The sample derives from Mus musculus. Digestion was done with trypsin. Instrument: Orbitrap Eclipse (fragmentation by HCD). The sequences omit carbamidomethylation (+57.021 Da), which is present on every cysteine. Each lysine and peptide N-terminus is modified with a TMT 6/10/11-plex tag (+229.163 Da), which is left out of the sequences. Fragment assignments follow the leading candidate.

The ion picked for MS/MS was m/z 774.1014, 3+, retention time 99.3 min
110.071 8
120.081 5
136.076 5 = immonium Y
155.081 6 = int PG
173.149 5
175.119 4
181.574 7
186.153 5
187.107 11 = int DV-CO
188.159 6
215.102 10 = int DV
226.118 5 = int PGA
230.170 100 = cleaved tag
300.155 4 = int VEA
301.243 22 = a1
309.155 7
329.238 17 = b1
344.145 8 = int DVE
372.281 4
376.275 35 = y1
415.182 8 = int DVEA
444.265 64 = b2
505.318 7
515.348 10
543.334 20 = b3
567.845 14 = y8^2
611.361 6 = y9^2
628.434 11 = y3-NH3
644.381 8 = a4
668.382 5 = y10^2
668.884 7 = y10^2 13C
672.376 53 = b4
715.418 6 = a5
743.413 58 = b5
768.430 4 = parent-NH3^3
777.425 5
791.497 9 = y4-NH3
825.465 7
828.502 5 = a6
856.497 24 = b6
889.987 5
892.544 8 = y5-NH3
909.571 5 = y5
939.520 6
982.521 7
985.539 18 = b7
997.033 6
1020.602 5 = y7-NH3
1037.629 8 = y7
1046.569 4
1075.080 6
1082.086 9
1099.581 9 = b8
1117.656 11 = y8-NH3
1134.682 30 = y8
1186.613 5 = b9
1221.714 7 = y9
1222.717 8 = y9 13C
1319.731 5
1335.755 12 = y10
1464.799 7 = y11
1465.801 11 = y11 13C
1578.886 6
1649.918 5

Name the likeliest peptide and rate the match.
VDVEALENSPGATYIRK
Assignment confidence: 99%
Other contenders: n/a

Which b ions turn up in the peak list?
b1, b2, b3, b4, b5, b6, b7, b8 and b9.